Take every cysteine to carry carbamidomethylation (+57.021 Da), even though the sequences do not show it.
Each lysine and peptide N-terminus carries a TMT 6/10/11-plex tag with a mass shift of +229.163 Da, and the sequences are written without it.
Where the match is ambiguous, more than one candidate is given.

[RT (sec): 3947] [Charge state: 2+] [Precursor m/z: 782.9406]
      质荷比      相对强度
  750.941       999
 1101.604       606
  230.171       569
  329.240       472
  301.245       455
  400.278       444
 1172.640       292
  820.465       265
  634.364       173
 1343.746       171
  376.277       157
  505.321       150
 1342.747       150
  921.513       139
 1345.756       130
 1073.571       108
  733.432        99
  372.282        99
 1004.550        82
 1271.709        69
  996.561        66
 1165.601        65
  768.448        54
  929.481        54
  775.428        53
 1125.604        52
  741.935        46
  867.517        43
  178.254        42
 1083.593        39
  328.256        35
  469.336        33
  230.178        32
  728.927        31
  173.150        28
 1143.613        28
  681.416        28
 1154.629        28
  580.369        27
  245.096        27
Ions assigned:
750.941  precursor-CH4SO(2+)
1101.604  y8-CH4SO
230.171  intact tag
329.240  b1
301.245  a1
400.278  b2
1172.640  y9-CH4SO
820.465  y5
634.364  y3
376.277  y1
505.321  y2
921.513  y6
733.432  y4
372.282  a2
1004.550  y7-CH4SO
996.561  b8-CH4SO
1165.601  y8
768.448  b6-CH4SO
1125.604  b9-CH4SO
867.517  b7-CH4SO
469.336  a3
681.416  b5-CH4SO
580.369  b4-CH4SO
What it could be: {"VAPM(ox)TSVEEK": 0.90, "VAP(ox)MTSVEEK": 0.10}
The site of the modification is ambiguous.
Monoisotopic mass: 1563.8584 Da | Backbone bonds with an ion: 8 of 9 | Protein: D-amino-acid transaminase (Dhaf_4429, B8FVN2) | Protein positions: 119-128 | Species: Desulfitobacterium hafniense | Specificity: one end was not made by the enzyme

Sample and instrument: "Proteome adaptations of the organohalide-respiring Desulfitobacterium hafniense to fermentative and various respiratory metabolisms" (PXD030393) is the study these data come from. Source organism: Desulfitobacterium hafniense DCB-2. Cleavage enzyme: trypsin. Precursors were fragmented using HCD; instrument: Orbitrap Fusion Lumos.